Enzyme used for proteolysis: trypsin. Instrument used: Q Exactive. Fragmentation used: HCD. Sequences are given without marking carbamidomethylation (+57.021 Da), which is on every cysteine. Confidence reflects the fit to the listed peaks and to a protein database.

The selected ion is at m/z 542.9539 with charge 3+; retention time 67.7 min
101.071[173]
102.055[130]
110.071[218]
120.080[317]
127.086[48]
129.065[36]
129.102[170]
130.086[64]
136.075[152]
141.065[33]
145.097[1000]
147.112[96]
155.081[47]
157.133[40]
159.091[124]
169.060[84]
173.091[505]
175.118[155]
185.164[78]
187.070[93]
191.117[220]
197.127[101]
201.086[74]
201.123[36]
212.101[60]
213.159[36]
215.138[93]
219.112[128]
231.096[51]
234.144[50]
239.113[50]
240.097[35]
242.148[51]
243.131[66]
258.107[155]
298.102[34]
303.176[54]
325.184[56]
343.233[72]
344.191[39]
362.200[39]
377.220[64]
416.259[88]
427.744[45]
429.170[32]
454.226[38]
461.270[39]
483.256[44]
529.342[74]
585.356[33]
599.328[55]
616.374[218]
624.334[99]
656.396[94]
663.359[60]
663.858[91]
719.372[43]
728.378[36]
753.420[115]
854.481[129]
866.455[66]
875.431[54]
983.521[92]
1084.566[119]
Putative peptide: TAEGALTETHSILQR
Match probability: 99%
Mods: none | Elemental formula: C68H115N21O25 | Precursor error: +1.6 ppm | Bond coverage: 12 of 14 | Neutral mass: 1625.840 Da | Specificity: one end was not made by the enzyme | Order not fixed by the main ion series: T1-A2, G4-A5
Peak assignments:
immonium Q 101.071
immonium E 102.055
immonium H 110.071
int(GA) 129.065
a2 145.097
b2-H2O 155.081
int(EG-H2O) 169.060
b2 173.091
y1 175.118
int(EG) 187.070
int(LT-H2O) 197.127
int(AE) 201.086
int(SI) 201.123
int(LT) 215.138
int(TE) 231.096
int(TH) 239.113
int(AEG-H2O) 240.097
int(LQ) 242.148
int(AEG) 258.107
y2 303.176
y6++ 377.220
y3 416.259
y7++ 427.744
y8-H2O++ 483.256
y4 529.342
y10++ 599.328
y5 616.374
y12++ 663.359
y12++ 13C 663.858
y13-NH3++ 719.372
y7 854.481
y8 983.521
y9 1084.566